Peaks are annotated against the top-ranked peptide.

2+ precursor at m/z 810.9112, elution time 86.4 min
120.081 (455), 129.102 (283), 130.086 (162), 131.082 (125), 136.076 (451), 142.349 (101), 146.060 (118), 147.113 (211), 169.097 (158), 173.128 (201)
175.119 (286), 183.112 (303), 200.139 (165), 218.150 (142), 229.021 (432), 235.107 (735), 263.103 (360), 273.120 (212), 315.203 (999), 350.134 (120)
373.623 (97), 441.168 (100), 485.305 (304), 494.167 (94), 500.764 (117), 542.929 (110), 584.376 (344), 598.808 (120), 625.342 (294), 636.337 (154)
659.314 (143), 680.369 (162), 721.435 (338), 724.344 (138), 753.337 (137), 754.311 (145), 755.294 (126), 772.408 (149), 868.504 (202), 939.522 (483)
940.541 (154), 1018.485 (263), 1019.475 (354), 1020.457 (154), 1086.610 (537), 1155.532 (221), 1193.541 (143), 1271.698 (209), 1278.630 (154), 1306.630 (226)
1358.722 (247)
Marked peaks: 147.11 is y1 +K, 218.15 is y2 +A, 315.20 is y3 +P, 485.31 is y5 +GL, 584.38 is y6 +V, 721.44 is y7 +H, 868.50 is y8 +F, 1086.61 is y10 +FA, 1271.70 is y12 +GQ, 1358.72 is y13 +S, 263.10 is b2 +DF, 350.13 is b3 +S, 1193.54 is b11, 1306.63 is b12 +L, 129.10 is y1-H2O, 130.09 is y1-NH3, 200.14 is y2-H2O, 235.11 is a2, 1278.63 is a12, 169.10 is internal-PA, 273.12 is internal-SGQ, 120.08 is immonium F
Sequence: DFSGQFAFHVGLPAK
Probability correct: 99%
Precursor error: -1.1 ppm; Bond coverage: 11 of 14; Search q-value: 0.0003; Measured neutral mass: 1619.808 Da; Termini: one end was not made by the enzyme; Order not fixed by the main ion series: D1-F2, G4-Q5, F6-A7

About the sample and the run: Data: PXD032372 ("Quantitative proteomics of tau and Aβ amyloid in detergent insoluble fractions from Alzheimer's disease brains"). Species sampled: Homo sapiens. The sample: material: frontal cortex; clinical group: Alzheimer's disease. The protein sample was treated with trypsin for digestion. Spectra were recorded on Orbitrap Eclipse using HCD fragmentation.